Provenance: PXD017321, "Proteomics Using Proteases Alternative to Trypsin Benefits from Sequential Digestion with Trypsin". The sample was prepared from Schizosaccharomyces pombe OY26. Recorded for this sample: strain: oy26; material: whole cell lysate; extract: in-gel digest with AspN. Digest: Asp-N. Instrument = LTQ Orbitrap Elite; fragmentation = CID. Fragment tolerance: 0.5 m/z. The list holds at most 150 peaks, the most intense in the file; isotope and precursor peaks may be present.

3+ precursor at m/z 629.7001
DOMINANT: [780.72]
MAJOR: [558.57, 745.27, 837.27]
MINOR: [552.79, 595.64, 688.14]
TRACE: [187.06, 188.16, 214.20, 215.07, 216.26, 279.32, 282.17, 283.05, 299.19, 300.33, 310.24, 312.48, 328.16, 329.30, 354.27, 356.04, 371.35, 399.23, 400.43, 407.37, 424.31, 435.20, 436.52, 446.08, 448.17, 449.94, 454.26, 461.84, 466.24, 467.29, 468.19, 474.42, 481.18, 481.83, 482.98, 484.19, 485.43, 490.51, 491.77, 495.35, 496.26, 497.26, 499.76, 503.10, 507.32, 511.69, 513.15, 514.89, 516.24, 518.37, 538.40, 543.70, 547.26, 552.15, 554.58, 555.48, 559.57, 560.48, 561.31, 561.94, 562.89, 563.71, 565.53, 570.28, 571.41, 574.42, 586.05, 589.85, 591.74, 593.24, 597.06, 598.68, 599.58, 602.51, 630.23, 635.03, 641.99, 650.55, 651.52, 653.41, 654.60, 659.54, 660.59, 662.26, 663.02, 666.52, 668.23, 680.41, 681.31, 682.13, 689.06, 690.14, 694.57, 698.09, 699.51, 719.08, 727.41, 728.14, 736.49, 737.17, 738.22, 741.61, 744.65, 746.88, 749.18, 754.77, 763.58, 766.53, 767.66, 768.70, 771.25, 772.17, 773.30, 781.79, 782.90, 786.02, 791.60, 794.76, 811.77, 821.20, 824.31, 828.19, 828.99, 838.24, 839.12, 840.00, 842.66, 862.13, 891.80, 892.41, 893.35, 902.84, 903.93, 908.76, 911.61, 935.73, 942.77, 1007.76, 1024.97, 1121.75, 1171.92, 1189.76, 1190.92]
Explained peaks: 653.41 is y5; 490.51 is y8 2+ +GRI; 595.64 is y10 2+ +PL; 659.54 is y11 2+ +Q; 688.14 is y12 2+ +G; 745.27 is y13 2+ +N; 780.72 is y14 2+ +A; 837.27 is y15 2+ +I; 558.57 is y15 3+; 215.07 is b2 +DV; 328.16 is b3 +I; 399.23 is b4 +A; 513.15 is b5 +N; 187.06 is a2; 552.79 is b11-NH3 2+ or b11-H2O 2+; 400.43 is b4 13C; 654.60 is y5 13C
ID: DVIANGQPLGRIVFKLF
Certainty: 0.99
Mods: none; Formula: C89H143N23O22; Calculated mass: 1886.0778 Da; Mass error: +0.4 ppm; Matched intensity: 77%; Bonds covered: 8 of 16; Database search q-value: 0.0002; Neutral mass: 1886.078 Da; Residues whose order the peaks leave open: D1-V2, P8-L9, G10-I12, V13-F17